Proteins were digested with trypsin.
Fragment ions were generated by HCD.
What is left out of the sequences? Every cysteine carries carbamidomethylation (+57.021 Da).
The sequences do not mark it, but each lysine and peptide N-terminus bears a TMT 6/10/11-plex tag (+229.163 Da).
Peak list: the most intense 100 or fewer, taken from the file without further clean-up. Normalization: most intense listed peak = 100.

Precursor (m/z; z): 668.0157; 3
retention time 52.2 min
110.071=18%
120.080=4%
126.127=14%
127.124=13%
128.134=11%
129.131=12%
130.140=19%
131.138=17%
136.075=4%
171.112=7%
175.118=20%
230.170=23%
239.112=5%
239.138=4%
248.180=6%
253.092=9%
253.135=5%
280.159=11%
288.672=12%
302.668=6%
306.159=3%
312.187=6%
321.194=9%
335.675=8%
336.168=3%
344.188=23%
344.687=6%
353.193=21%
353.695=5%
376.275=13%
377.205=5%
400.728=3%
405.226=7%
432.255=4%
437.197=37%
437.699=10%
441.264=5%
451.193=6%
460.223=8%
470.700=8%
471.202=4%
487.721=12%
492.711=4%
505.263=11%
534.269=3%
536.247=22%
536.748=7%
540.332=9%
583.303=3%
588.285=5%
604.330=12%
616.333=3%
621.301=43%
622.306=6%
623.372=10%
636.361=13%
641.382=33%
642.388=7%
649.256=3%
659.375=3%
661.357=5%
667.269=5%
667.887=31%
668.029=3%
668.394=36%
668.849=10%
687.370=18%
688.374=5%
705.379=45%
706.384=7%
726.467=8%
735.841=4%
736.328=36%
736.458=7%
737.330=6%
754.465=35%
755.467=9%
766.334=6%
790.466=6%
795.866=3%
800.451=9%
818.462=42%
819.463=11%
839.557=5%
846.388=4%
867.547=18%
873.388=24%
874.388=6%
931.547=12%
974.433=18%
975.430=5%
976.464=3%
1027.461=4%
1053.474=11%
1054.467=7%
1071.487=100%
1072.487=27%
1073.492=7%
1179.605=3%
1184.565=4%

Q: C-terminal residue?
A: Arginine, i.e. R.

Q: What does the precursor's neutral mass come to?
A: Take the m/z, subtract 1.00728, multiply what remains by 3, and you get 2001.025 Da.

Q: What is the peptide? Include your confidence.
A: M[+15.9949]QVTLIPTHDSEVMR (high, 99%)

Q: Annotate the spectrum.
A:
110.07,imm. H
126.13,tag reporter
127.12,tag reporter
128.13,tag reporter
129.13,tag reporter
130.14,tag reporter
131.14,tag reporter
175.12,y1
230.17,whole tag
239.11,internal TH
253.09,internal HD
306.16,y2
336.17,internal PTH
377.21,b1
405.23,y3
437.20,y7++
437.70,y7++ isotope
441.26,b2-CH4SO
451.19,internal PTHD
487.72,y8++
505.26,b2
534.27,y4
536.25,y9++
536.75,y9++ isotope
540.33,b3-CH4SO
604.33,b3
621.30,y5
622.31,y5 isotope
641.38,b4-CH4SO
642.39,b4-CH4SO isotope
667.27,internal PTHDSE
687.37,b4-H2O
688.37,b4-H2O isotope
705.38,b4
706.38,b4 isotope
736.33,y6
737.33,y6 isotope
754.47,b5-CH4SO
755.47,b5-CH4SO isotope
790.47,a5
800.45,b5-H2O
818.46,b5
819.46,b5 isotope
867.55,b6-CH4SO
873.39,y7
874.39,y7 isotope
931.55,b6
974.43,y8
975.43,y8 isotope
1053.47,y9-H2O
1071.49,y9
1072.49,y9 isotope
1073.49,y9 2nd isotope
1184.57,y10

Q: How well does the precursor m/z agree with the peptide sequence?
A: The calculated value is m/z 668.0148, and the resulting error is +1.3 ppm.

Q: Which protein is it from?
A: Microtubule-associated protein 1B (MAP1B, P46821, Homo sapiens), residues 2416 to 2430; number of other genes with the same peptide: 1.

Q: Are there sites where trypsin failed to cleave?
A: No missed sites.

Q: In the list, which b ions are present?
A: b1, b2, b3, b4, b5 and b6.